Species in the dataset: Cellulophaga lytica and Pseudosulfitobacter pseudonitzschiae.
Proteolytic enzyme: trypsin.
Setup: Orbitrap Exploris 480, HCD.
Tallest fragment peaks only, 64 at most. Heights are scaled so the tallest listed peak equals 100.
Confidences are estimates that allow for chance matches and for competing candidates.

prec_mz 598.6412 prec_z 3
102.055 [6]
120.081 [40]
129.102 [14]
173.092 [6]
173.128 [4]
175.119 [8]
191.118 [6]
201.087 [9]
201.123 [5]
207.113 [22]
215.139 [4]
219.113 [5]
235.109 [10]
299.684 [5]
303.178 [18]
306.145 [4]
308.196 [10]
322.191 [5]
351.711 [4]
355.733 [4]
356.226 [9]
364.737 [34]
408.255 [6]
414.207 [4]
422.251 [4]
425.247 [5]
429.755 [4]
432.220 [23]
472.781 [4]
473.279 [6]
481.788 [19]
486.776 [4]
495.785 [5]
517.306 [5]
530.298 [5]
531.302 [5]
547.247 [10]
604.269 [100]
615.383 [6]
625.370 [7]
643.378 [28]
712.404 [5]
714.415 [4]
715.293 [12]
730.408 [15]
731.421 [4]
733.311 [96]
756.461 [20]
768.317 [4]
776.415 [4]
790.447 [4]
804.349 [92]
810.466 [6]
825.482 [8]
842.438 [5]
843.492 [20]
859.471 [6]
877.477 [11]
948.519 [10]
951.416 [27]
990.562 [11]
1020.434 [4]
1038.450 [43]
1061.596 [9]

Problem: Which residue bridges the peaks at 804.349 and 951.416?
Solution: Gap 147.067: phenylalanine (F), residue mass 147.068.

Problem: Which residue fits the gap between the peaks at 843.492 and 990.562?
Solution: A difference of 147.070 is observed; it matches phenylalanine (F), residue mass 147.068.

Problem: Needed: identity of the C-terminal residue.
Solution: Arginine (R)

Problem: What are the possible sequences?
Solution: KGKESIISFAEGDEQR
Confidence in the match: 99%

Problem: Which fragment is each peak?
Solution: 102.055 [immonium E], 120.081 [immonium F], 173.092 [AE-CO internal], 173.128 [SI-CO internal], 175.119 [y1], 191.118 [FA-CO internal], 201.087 [AE internal], 201.123 [SI internal], 207.113 [SF-CO internal], 219.113 [FA internal], 235.109 [SF internal], 303.178 [y2], 306.145 [SFA internal], 322.191 [b6++], 414.207 [y3-H2O], 422.251 [b8++], 425.247 [b4-H2O], 432.220 [y3], 486.776 [b9-H2O++], 495.785 [b9++], 530.298 [b5], 531.302 [b10++], 547.247 [y4], 604.269 [y5], 615.383 [a6], 625.370 [b6-H2O], 643.378 [b6], 733.311 [y6], 756.461 [b7], 804.349 [y7], 825.482 [b8-H2O], 843.492 [b8], 951.416 [y8], 990.562 [b9], 1020.434 [y9-H2O], 1038.450 [y9], 1061.596 [b10]

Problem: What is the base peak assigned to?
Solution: What appears at m/z 604.269 is y5, namely the last 5 residues (GDEQR), charge 1+.

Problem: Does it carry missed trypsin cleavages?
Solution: 2, after K1 and K3.